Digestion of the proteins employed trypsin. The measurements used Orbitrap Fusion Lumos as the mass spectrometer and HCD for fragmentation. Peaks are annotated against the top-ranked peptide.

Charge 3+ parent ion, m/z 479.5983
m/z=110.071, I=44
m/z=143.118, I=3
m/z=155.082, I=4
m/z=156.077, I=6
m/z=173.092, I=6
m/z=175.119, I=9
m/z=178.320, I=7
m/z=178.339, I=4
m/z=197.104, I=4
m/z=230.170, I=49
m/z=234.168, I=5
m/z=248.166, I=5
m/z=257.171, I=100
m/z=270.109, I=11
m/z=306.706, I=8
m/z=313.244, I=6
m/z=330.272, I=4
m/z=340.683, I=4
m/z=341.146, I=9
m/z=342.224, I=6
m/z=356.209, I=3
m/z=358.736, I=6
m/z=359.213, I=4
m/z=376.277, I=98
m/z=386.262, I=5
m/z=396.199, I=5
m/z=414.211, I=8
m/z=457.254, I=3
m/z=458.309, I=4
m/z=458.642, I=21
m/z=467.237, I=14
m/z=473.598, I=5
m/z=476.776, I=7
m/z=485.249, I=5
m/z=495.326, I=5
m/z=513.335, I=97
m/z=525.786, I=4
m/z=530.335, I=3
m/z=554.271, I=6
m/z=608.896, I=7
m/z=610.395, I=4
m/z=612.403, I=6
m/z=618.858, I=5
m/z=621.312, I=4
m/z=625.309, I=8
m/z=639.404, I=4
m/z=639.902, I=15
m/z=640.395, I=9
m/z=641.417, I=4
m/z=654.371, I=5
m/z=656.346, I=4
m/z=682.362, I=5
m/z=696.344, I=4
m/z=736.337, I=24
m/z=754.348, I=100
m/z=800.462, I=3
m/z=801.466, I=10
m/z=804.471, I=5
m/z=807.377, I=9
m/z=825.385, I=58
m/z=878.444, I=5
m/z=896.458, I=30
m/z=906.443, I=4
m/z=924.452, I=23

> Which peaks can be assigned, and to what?
376.277: y1 | 513.335: y2 | 257.171: y2++ | 612.403: y3 | 306.706: y3++ | 342.224: y4++ | 476.776: y7++ | 618.858: y10++ | 654.371: y11++ | 414.211: b4 | 485.249: b5 | 754.348: b8 | 825.385: b9 | 924.452: b10 | 495.326: y2-H2O | 396.199: b4-H2O | 467.237: b5-H2O | 621.312: b7-H2O | 736.337: b8-H2O | 807.377: b9-H2O | 906.443: b10-H2O | 173.092: a2 | 457.254: a5 | 896.458: a10 | 473.598: parent-H2O+++ | 155.082: PG internal | 270.109: PGD internal | 341.146: APGD internal | 110.071: immonium H | 230.170: whole tag

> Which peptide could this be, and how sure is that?
1. EAGRAPGDAVHK[TMT6plex], 0.99

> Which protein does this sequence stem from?
Mothers against decapentaplegic homolog 4 (SMAD4, Q13485), residues 417 to 428.

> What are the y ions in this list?
y1, y2, y3, y4, y7, y10 and y11.